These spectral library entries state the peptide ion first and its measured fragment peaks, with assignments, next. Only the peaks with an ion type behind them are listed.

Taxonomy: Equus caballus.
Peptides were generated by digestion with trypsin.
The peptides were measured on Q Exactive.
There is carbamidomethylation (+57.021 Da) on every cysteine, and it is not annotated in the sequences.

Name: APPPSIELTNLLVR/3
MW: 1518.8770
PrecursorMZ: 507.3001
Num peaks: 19
141.102 807 a2
158.093 229 y1-NH3
169.097 521 b2
175.119 999 y1
257.161 207 y2-NH3
266.150 148 b3
274.187 536 y2
282.145 161 PPS internal
329.182 153 LTN internal
387.271 764 y3
492.281 164 PPPSI internal
500.356 472 y4
524.272 266 PPSIE internal
563.319 166 b6
597.373 159 y5-NH3
614.400 694 y5
692.362 298 b7
715.446 489 y6
828.531 213 y7
Probability correct: 0.99